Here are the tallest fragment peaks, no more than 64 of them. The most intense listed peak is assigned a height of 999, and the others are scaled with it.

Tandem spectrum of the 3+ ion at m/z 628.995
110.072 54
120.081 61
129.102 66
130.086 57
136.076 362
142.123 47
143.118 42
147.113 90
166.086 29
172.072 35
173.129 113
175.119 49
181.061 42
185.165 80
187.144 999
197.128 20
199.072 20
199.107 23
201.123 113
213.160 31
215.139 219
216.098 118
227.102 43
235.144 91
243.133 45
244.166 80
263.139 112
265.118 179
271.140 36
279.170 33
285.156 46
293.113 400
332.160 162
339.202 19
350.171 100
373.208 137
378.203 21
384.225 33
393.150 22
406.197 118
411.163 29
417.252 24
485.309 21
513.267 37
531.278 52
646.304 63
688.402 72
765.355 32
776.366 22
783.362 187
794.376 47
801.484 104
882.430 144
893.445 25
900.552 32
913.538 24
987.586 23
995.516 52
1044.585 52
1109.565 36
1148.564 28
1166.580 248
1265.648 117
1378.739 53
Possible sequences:
1) TIYELVGNIVHDGTPEK: 0.99
Elemental formula: C84H133N21O28 | Calculated monoisotopic mass: 1883.9629 Da
Peak annotations:
110.072: immonium H
129.102: y1-H2O
130.086: y1-NH3
136.076: immonium Y
147.113: y1
172.072: int. GN
185.165: int. LV-CO
187.144: a2
197.128: b2-H2O
199.107: int. TP
213.160: int. LV
215.139: b2
227.102: int. PE
243.133: int. EL
265.118: int. YE-CO
271.140: int. VGN
285.156: int. GNI
293.113: int. YE
373.208: y3
378.203: b3
384.225: int. LVGN
406.197: int. IYE
411.163: int. HDGT
513.267: y5-H2O
531.278: y5
646.304: y6
765.355: y7-H2O
783.362: y7
882.430: y8
995.516: y9
1109.565: y10
1148.564: y11-H2O
1166.580: y11
1265.648: y12
1378.739: y13

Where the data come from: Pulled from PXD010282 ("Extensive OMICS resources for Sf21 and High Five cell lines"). Species listed for the study: Spodoptera frugiperda and Trichoplusia ni. Cell pellets lysed by sonication in RapiGest, reduced/alkylated, TCA precipitated, LysC/trypsin digested, HLB desalted, offline high-pH RP fractionation into 10 pooled fractions; nanoLC-MS/MS DDA HCD on Orbitrap Fusion Lumos. Recorded for this sample: strain: Sf21; material: cells; extract: tryptic peptides, high pH reversed-phase prefractionated; method: MaxQuant Andromeda peak list, HCD FTMS. Cleaved with trypsin. Fragment peaks have been charge-reduced to 1+ wherever their charge could be determined.